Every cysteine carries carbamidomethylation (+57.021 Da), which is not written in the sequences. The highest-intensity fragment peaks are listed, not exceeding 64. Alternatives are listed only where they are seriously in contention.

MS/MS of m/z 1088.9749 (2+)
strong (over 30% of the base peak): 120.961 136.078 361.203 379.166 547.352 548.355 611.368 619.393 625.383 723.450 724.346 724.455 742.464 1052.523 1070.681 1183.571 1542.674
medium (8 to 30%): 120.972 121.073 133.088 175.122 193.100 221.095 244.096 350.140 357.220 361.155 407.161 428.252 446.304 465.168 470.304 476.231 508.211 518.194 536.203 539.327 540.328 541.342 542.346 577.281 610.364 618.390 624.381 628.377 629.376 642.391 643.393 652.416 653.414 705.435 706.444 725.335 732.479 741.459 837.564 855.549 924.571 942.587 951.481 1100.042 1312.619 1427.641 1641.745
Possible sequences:
#1 AN(+0.98)GYEVDDEMTNIFTDWR 0.98
Mods: deamidation on N2
Monoisotopic mass: 2175.9055 Da
Share of listed intensity explained: 35%
Bonds covered: 14 of 17
Peak labels: 175.122: y1; 361.203: y2; 476.231: y3; 577.281: y4; 724.346: y5; 951.481: y7; 1052.523: y8; 1183.571: y9; 1312.619: y10; 1427.641: y11; 1542.674: y12; 1641.745: y13; 244.096: b3; 407.161: b4; 536.203: b5; 518.194: b5-H2O; 379.166: a4; 508.211: a5; 350.140: internal-GYE; 465.168: internal-N(+0.98)GYE; 136.078: imm. Y

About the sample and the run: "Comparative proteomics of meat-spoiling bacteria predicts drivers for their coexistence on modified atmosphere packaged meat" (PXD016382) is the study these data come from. Experimental condition: material: bacterial cells; medium: meat simulation medium; time: exponential growth phase. Proteins were digested with trypsin. Acquired on Q Exactive HF-X with HCD.